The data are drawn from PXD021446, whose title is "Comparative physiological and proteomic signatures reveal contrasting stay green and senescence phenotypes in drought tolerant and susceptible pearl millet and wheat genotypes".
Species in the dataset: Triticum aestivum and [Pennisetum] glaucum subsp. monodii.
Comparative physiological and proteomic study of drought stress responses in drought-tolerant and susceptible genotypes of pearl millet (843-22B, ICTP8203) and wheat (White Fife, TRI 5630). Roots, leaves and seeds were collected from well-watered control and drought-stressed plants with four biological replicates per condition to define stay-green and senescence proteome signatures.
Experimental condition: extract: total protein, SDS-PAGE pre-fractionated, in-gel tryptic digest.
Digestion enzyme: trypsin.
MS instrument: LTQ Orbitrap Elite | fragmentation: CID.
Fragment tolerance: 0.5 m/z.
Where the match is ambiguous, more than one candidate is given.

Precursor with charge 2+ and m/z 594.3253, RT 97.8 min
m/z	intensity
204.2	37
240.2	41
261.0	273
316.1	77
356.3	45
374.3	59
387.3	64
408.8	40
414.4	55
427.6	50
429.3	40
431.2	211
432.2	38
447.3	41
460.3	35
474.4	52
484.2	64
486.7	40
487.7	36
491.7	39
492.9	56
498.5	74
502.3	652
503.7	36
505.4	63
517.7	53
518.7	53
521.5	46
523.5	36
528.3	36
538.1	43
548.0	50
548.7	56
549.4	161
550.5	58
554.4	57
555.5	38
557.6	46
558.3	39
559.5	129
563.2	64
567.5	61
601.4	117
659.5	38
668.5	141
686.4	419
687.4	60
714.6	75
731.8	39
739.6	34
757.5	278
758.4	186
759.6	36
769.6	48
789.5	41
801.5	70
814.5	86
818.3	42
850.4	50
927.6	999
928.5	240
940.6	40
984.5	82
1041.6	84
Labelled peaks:
- y2 +GQ, 204.2
- y3 +G, 261.0
- y4 +I, 374.3
- y5 +G, 431.2
- y6 +A, 502.3
- y7 +V, 601.4
- y9 +SI, 801.5
- b3 +APF, 316.1
- b4 +A, 387.3
- b5 +S, 474.4
- b7 +IV, 686.4
- b8 +A, 757.5
- b9 +G, 814.5
- b10 +I, 927.6
- b11 +G, 984.5
- b12 +G, 1041.6
- y4-H2O, 356.3
- b7-H2O, 668.5
- a6, 559.5
- y5 13C, 432.2
- b7 13C, 687.4
- b10 13C, 928.5
Sequence: APFASIVAGIGGQ
Posterior probability: 99%
Not ruled out: none
Modified residues: none
Formula: C54H86N14O16
Calculated monoisotopic mass: 1186.6346 Da
Mass error: +1.2 ppm
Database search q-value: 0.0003
Precursor neutral mass: 1186.636 Da
Stretches of unproven order: A1-F3